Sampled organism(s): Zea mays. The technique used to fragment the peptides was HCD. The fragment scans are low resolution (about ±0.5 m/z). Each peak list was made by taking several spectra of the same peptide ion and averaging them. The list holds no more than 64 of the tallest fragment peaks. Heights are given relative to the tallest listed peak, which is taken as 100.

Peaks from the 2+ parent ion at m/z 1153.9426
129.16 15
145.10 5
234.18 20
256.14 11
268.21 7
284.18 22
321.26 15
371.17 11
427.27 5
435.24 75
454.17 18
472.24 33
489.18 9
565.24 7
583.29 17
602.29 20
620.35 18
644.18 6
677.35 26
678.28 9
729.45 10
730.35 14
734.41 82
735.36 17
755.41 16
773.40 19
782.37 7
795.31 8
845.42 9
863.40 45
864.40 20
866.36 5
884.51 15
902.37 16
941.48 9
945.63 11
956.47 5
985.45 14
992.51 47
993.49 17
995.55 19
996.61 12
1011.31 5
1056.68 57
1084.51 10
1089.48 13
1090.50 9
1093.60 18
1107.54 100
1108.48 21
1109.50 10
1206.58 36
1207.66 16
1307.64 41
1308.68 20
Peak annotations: 1107.54: y12, 734.41: y9, 435.24: y5, 992.51: y11, 863.40: y10, 1307.64: y14, 1206.58: y13, 677.35: y8, 284.18: b3-H2O, 1108.48: y12 M+1, 234.18: y2, 602.29: y7-H2O, 1308.68: y14 M+1, 864.40: y10 M+1, 773.40: b8-H3PO4, 620.35: y7, 993.49: y11 M+1, 735.36: y9 M+1, 1207.66: y13 M+1, 902.37: b9-H3PO4, 321.26: y3, 129.16: y1-H2O, 1089.48: y12-H2O, 371.17: b4-H2O, 489.18: y6-NH3, 678.28: y8 M+1, 845.42: y10-H2O, 644.18: b7-H3PO4, 145.10: a2
Candidate: ATESES[Phospho]GEETVDEEGGNAGGSSK 45%; alternatively ATES[Phospho]ESGEETVDEEGGNAGGSSK 40%; alternatively AT[Phospho]ESESGEETVDEEGGNAGGSSK 15%
Same sequence; the site is what is uncertain.